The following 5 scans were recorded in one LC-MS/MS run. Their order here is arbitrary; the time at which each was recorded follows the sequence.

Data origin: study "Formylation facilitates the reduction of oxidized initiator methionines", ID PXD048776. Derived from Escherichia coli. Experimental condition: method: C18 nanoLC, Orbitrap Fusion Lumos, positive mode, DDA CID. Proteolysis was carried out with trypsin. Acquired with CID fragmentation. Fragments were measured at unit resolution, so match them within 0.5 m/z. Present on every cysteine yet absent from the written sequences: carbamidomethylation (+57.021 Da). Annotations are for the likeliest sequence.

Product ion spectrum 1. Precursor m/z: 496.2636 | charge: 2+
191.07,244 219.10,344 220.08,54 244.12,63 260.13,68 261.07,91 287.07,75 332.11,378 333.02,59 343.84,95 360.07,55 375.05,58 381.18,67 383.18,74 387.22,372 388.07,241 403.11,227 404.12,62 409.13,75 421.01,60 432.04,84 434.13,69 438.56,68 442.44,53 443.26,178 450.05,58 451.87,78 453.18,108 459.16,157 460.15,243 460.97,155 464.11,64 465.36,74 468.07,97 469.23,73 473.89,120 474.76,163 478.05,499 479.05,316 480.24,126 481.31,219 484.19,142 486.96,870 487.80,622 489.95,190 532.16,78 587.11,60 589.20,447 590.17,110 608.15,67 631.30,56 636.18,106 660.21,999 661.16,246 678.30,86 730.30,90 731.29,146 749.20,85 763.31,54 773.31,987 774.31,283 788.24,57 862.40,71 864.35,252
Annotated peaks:
ion	m/z
a(2)	191.07
b(2)	219.10
y(3)-NH3	244.12
y(3)	261.07
y(4) or b(3)	332.11
y(8)++	387.22
b(4)	403.11
b(4) isotope	404.12
y(5)	460.15
p-H2O++	486.96
b(5)	532.16
y(6)	589.20
y(6) isotope	590.17
y(7)	660.21
y(7) isotope	661.16
b(7)	731.29
y(8)	773.31
y(8) isotope	774.31
b(8)	788.24
Top candidate: AFLAEQAGGK
Estimated probability: 0.99
RT (min): 37.2

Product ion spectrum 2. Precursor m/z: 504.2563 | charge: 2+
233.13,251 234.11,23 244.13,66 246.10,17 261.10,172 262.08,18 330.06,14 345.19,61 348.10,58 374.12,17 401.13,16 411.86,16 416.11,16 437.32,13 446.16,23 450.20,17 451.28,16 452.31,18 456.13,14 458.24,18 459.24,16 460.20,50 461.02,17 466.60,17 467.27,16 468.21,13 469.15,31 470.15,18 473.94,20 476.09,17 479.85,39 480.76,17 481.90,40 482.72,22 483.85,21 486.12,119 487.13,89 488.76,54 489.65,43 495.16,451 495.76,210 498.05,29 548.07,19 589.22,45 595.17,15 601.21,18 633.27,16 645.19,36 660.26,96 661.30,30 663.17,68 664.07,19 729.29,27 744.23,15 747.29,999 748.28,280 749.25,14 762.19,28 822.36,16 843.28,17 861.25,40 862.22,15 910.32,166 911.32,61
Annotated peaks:
ion	m/z
a(2)	233.13
b(2)	261.10
y(3)	345.19
b(3)	348.10
y(4)	460.20
y(4) isotope	461.02
p-H2O++	495.16
y(5)	589.22
b(6)-H2O	645.19
y(6)	660.26
y(6) isotope	661.30
b(6)	663.17
b(6) isotope	664.07
y(7)-H2O	729.29
y(7)	747.29
y(7) isotope	748.28
b(7)	762.19
b(8)	861.25
b(8) isotope	862.22
y(8)	910.32
y(8) isotope	911.32
Top candidate: PYSAEDVVK
Estimated probability: 0.99
RT (min): 37.2

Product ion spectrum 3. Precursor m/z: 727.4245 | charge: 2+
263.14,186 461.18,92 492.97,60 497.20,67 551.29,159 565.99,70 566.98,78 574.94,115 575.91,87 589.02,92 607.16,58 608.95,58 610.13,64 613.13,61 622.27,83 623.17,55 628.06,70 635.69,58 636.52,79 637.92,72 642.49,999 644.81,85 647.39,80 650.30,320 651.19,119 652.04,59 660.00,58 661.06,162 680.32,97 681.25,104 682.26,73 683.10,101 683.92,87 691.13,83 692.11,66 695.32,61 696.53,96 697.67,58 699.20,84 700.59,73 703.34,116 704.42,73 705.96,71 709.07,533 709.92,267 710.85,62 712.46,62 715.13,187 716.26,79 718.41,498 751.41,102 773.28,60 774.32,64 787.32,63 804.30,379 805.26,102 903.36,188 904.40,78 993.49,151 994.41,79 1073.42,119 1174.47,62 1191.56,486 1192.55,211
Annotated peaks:
ion	m/z
y(2)	263.14
y(4)	461.18
b(6)	551.29
a(7)	622.27
y(12)++	642.49
b(13)++	644.81
b(7)	650.30
b(7) isotope	651.19
y(6)	703.34
p-H2O++	718.41
b(8)	751.41
y(7)-NH3	787.32
y(7)	804.30
y(7) isotope	805.26
y(8)	903.36
y(8) isotope	904.40
b(10)	993.49
b(10) isotope	994.41
y(10)	1073.42
b(12)	1191.56
b(12) isotope	1192.55
Top candidate: GLPLGLVTNKPTPF
Estimated probability: 0.99
RT (min): 89.5

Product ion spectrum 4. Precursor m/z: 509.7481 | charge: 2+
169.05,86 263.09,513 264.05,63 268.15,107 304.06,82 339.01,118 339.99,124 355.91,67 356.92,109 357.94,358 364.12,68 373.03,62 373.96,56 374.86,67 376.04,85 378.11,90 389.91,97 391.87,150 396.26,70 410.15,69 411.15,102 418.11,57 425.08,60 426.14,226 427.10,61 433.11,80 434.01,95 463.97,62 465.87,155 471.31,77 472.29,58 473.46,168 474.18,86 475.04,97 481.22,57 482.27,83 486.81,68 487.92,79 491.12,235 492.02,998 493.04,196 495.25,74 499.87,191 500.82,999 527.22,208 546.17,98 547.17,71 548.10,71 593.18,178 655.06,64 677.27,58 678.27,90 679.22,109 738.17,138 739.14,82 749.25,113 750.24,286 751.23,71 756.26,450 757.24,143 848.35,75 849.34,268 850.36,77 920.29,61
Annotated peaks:
ion	m/z
y(2)	263.09
b(3)	364.12
y(3)	426.14
y(3) isotope	427.10
b(4)-H2O	474.18
b(4)	492.02
b(4) isotope	493.04
p-H2O++	500.82
y(4)	527.22
b(5)	593.18
b(6)	756.26
b(6) isotope	757.24
Top candidate: SYLQTYPF
Estimated probability: 0.95
RT (min): 87.9

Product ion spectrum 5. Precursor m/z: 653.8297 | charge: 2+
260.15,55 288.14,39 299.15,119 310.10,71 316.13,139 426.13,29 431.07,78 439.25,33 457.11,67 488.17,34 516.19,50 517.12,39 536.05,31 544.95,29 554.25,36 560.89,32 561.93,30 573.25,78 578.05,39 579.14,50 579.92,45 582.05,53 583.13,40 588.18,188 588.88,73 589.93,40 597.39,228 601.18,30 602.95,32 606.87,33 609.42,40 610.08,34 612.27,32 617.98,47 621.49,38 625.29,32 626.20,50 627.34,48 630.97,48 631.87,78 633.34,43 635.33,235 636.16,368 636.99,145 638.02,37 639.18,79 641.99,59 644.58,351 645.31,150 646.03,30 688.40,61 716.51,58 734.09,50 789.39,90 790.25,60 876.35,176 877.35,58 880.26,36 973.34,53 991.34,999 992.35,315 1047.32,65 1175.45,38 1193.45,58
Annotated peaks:
ion	m/z
y(2)	260.15
a(2)	288.14
b(2)	316.13
b(3)	431.07
y(5)	573.25
y(10)-H2O++	588.18
y(10)++	597.39
b(5)-H2O	601.18
p-H2O++	644.58
y(6)	688.40
y(7)	789.39
y(8)	876.35
y(8) isotope	877.35
y(9)-H2O	973.34
y(9)	991.34
y(9) isotope	992.35
b(9)	1047.32
y(10)-H2O	1175.45
y(10)	1193.45
Top candidate: IW(+15.99)DSTDALELK
Estimated probability: 0.90
RT (min): 62.6